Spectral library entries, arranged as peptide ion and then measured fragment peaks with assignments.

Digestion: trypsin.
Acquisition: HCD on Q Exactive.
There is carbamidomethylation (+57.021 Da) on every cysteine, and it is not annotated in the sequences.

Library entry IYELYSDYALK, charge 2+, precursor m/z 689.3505
    m/z 120.08 intensiteit 65
    m/z 120.24 intensiteit 36
    m/z 120.57 intensiteit 37
    m/z 124.23 intensiteit 40
    m/z 129.10 intensiteit 90 [y1-H2O]
    m/z 130.09 intensiteit 42 [y1-NH3]
    m/z 136.08 intensiteit 1000 [immonium Y]
    m/z 147.11 intensiteit 90 [y1]
    m/z 160.04 intensiteit 46
    m/z 163.11 intensiteit 83
    m/z 173.13 intensiteit 37
    m/z 175.12 intensiteit 64
    m/z 178.05 intensiteit 131
    m/z 197.13 intensiteit 43
    m/z 210.03 intensiteit 254
    m/z 215.14 intensiteit 60
    m/z 226.12 intensiteit 63
    m/z 235.11 intensiteit 51 [int. YA]
    m/z 249.16 intensiteit 876 [a2]
    m/z 249.19 intensiteit 68
    m/z 260.20 intensiteit 99 [y2]
    m/z 265.12 intensiteit 84 [int. YE-CO]
    m/z 276.61 intensiteit 47
    m/z 277.16 intensiteit 379 [b2]
    m/z 293.11 intensiteit 192 [int. YE]
    m/z 331.23 intensiteit 150 [y3]
    m/z 366.13 intensiteit 83 [int. YSD]
    m/z 371.07 intensiteit 40
    m/z 388.19 intensiteit 46 [b3-H2O]
    m/z 406.20 intensiteit 232 [b3]
    m/z 437.17 intensiteit 112 [int. SDYA]
    m/z 479.21 intensiteit 43 [int. LYSD]
    m/z 494.30 intensiteit 173 [y4]
    m/z 550.25 intensiteit 74
    m/z 600.23 intensiteit 50
    m/z 679.30 intensiteit 53
    m/z 696.36 intensiteit 257 [y6]
    m/z 713.32 intensiteit 70
    m/z 771.31 intensiteit 46
    m/z 859.42 intensiteit 313 [y7]
    m/z 902.41 intensiteit 52
    m/z 927.50 intensiteit 44
    m/z 972.50 intensiteit 272 [y8]
    m/z 1083.53 intensiteit 77 [y9-H2O]
    m/z 1084.50 intensiteit 46
    m/z 1101.55 intensiteit 398 [y9]
    m/z 1264.60 intensiteit 133 [y10]
ID confidence: very high, 99%

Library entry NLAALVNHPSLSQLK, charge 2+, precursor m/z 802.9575
    m/z 106.25 intensiteit 92
    m/z 129.10 intensiteit 195 [y1-H2O]
    m/z 147.11 intensiteit 169 [y1]
    m/z 163.11 intensiteit 94
    m/z 175.12 intensiteit 100
    m/z 178.05 intensiteit 414
    m/z 183.11 intensiteit 137
    m/z 200.14 intensiteit 784 [a2]
    m/z 210.03 intensiteit 449
    m/z 224.17 intensiteit 107
    m/z 228.13 intensiteit 1000 [b2]
    m/z 256.17 intensiteit 134 [int. LAA]
    m/z 260.20 intensiteit 103 [y2]
    m/z 281.01 intensiteit 256
    m/z 282.15 intensiteit 138 [b3-NH3]
    m/z 299.17 intensiteit 815 [b3]
    m/z 329.87 intensiteit 94
    m/z 370.21 intensiteit 533 [b4]
    m/z 483.29 intensiteit 249 [b5]
    m/z 551.35 intensiteit 123
    m/z 618.36 intensiteit 143 [y11++]
    m/z 654.38 intensiteit 105
    m/z 658.43 intensiteit 106
    m/z 689.39 intensiteit 154 [y13++]
    m/z 772.46 intensiteit 942 [y7]
    m/z 909.51 intensiteit 310 [y8]
    m/z 1016.55 intensiteit 124
    m/z 1017.55 intensiteit 176 [b10]
    m/z 1023.56 intensiteit 589 [y9]
    m/z 1064.49 intensiteit 153
    m/z 1100.65 intensiteit 114
    m/z 1122.62 intensiteit 323 [y10]
    m/z 1235.71 intensiteit 463 [y11]
    m/z 1306.74 intensiteit 370 [y12]
    m/z 1377.77 intensiteit 354 [y13]
ID confidence: very high, 99%

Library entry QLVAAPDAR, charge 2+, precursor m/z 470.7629
    m/z 103.82 intensiteit 110
    m/z 106.93 intensiteit 111
    m/z 110.07 intensiteit 373
    m/z 113.07 intensiteit 206
    m/z 120.08 intensiteit 204
    m/z 129.10 intensiteit 418
    m/z 130.09 intensiteit 129
    m/z 131.08 intensiteit 378
    m/z 136.08 intensiteit 261
    m/z 147.11 intensiteit 192
    m/z 150.45 intensiteit 105
    m/z 157.13 intensiteit 662
    m/z 159.08 intensiteit 591
    m/z 169.13 intensiteit 116
    m/z 175.12 intensiteit 241 [y1]
    m/z 178.05 intensiteit 430
    m/z 180.05 intensiteit 108
    m/z 181.66 intensiteit 117
    m/z 185.13 intensiteit 290
    m/z 196.14 intensiteit 423
    m/z 197.13 intensiteit 261
    m/z 198.09 intensiteit 122
    m/z 210.03 intensiteit 173
    m/z 211.96 intensiteit 130
    m/z 214.16 intensiteit 387 [a2]
    m/z 216.10 intensiteit 340
    m/z 224.14 intensiteit 307 [b2-H2O]
    m/z 229.62 intensiteit 194 [y4++]
    m/z 233.13 intensiteit 134
    m/z 242.15 intensiteit 219 [b2]
    m/z 246.16 intensiteit 1000 [y2]
    m/z 251.15 intensiteit 147
    m/z 252.15 intensiteit 201
    m/z 296.14 intensiteit 226
    m/z 296.20 intensiteit 137
    m/z 310.18 intensiteit 163
    m/z 313.16 intensiteit 303
    m/z 324.19 intensiteit 253 [b3-NH3]
    m/z 357.19 intensiteit 170
    m/z 367.20 intensiteit 254
    m/z 409.22 intensiteit 167
    m/z 423.11 intensiteit 123
    m/z 426.25 intensiteit 170
    m/z 458.24 intensiteit 372 [y4]
    m/z 461.76 intensiteit 123 [precursor-H2O++]
    m/z 488.86 intensiteit 155
    m/z 498.24 intensiteit 206
    m/z 529.28 intensiteit 323 [y5]
    m/z 600.31 intensiteit 755 [y6]
    m/z 609.26 intensiteit 144
    m/z 699.38 intensiteit 947 [y7]
    m/z 755.54 intensiteit 121
    m/z 756.32 intensiteit 601
    m/z 763.21 intensiteit 108
    m/z 827.36 intensiteit 772
ID confidence: very high, 99%

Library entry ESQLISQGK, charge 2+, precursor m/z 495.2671
    m/z 101.07 intensiteit 429 [immonium Q]
    m/z 102.06 intensiteit 69 [a1]
    m/z 105.07 intensiteit 45
    m/z 112.09 intensiteit 45
    m/z 126.06 intensiteit 61
    m/z 129.07 intensiteit 61
    m/z 129.10 intensiteit 107 [y1-H2O]
    m/z 136.08 intensiteit 48
    m/z 147.11 intensiteit 74 [y1]
    m/z 171.08 intensiteit 145
    m/z 175.12 intensiteit 79
    m/z 178.05 intensiteit 74
    m/z 181.06 intensiteit 102
    m/z 185.17 intensiteit 423
    m/z 186.12 intensiteit 59 [y2-H2O]
    m/z 189.09 intensiteit 104 [a2]
    m/z 197.13 intensiteit 76
    m/z 198.09 intensiteit 74 [int. SQ-H2O]
    m/z 199.07 intensiteit 138 [b2-H2O]
    m/z 199.18 intensiteit 48 [int. LI-CO]
    m/z 204.13 intensiteit 349 [y2]
    m/z 210.03 intensiteit 56
    m/z 213.16 intensiteit 90
    m/z 214.64 intensiteit 67
    m/z 216.10 intensiteit 215 [int. SQ]
    m/z 217.08 intensiteit 45 [b2]
    m/z 227.18 intensiteit 54 [int. LI]
    m/z 272.17 intensiteit 97
    m/z 289.98 intensiteit 156
    m/z 309.12 intensiteit 581
    m/z 314.18 intensiteit 59 [y3-H2O]
    m/z 315.17 intensiteit 113 [y3-NH3]
    m/z 327.13 intensiteit 769 [b3-H2O]
    m/z 332.19 intensiteit 136 [y3]
    m/z 345.14 intensiteit 80 [b3]
    m/z 366.18 intensiteit 51
    m/z 378.22 intensiteit 168 [y7-H2O++]
    m/z 384.19 intensiteit 43
    m/z 389.20 intensiteit 119
    m/z 395.19 intensiteit 81
    m/z 402.20 intensiteit 55 [y4-NH3]
    m/z 411.25 intensiteit 44
    m/z 412.22 intensiteit 83
    m/z 419.22 intensiteit 1000 [y4]
    m/z 428.27 intensiteit 45
    m/z 440.22 intensiteit 144 [b4-H2O]
    m/z 445.75 intensiteit 366
    m/z 458.23 intensiteit 56 [b4]
    m/z 514.30 intensiteit 44 [y5-H2O]
    m/z 532.31 intensiteit 721 [y5]
    m/z 540.29 intensiteit 50
    m/z 621.30 intensiteit 55
    m/z 645.39 intensiteit 468 [y6]
    m/z 703.35 intensiteit 47
    m/z 717.37 intensiteit 55
    m/z 718.39 intensiteit 50
    m/z 735.38 intensiteit 63
    m/z 756.43 intensiteit 159 [y7-NH3]
    m/z 760.38 intensiteit 425
    m/z 773.45 intensiteit 87 [y7]
    m/z 777.40 intensiteit 333
    m/z 833.45 intensiteit 79
    m/z 873.46 intensiteit 140
    m/z 890.49 intensiteit 76
ID confidence: very high, 99%

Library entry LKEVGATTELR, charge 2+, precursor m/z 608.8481
    m/z 110.07 intensiteit 48
    m/z 115.02 intensiteit 43
    m/z 129.10 intensiteit 1000
    m/z 136.08 intensiteit 21
    m/z 152.34 intensiteit 26
    m/z 160.04 intensiteit 102
    m/z 170.15 intensiteit 79
    m/z 175.12 intensiteit 40 [y1]
    m/z 176.02 intensiteit 24
    m/z 178.05 intensiteit 130
    m/z 181.11 intensiteit 44
    m/z 181.66 intensiteit 19
    m/z 192.08 intensiteit 41
    m/z 198.46 intensiteit 19
    m/z 209.10 intensiteit 88
    m/z 210.03 intensiteit 198
    m/z 211.69 intensiteit 25
    m/z 212.04 intensiteit 65
    m/z 216.21 intensiteit 164
    m/z 219.02 intensiteit 26
    m/z 225.16 intensiteit 29 [b2-NH3]
    m/z 236.04 intensiteit 273
    m/z 240.13 intensiteit 47
    m/z 242.19 intensiteit 194 [b2]
    m/z 242.21 intensiteit 24
    m/z 254.05 intensiteit 46
    m/z 268.13 intensiteit 25 [int. EVG-H2O]
    m/z 286.14 intensiteit 88 [int. EVG]
    m/z 288.20 intensiteit 99 [y2]
    m/z 316.15 intensiteit 21
    m/z 324.13 intensiteit 21
    m/z 353.22 intensiteit 30 [b3-H2O]
    m/z 355.21 intensiteit 26
    m/z 357.21 intensiteit 24 [int. KEV]
    m/z 368.71 intensiteit 28
    m/z 371.23 intensiteit 179 [b3]
    m/z 377.22 intensiteit 36
    m/z 381.21 intensiteit 30
    m/z 385.21 intensiteit 63
    m/z 430.24 intensiteit 60
    m/z 442.30 intensiteit 26 [a4]
    m/z 460.25 intensiteit 28
    m/z 470.30 intensiteit 34 [b4]
    m/z 528.29 intensiteit 23
    m/z 552.31 intensiteit 160 [y10++]
    m/z 552.80 intensiteit 50
    m/z 600.31 intensiteit 28
    m/z 619.35 intensiteit 94 [y5]
    m/z 625.33 intensiteit 121
    m/z 670.28 intensiteit 23
    m/z 690.38 intensiteit 75 [y6]
    m/z 735.42 intensiteit 57
    m/z 741.82 intensiteit 22
    m/z 747.40 intensiteit 491 [y7]
    m/z 753.43 intensiteit 327
    m/z 754.42 intensiteit 48
    m/z 846.30 intensiteit 32
    m/z 846.47 intensiteit 420 [y8]
    m/z 957.50 intensiteit 96 [y9-H2O]
    m/z 958.49 intensiteit 32 [y9-NH3]
    m/z 975.51 intensiteit 899 [y9]
    m/z 1080.65 intensiteit 23
ID confidence: very high, 99%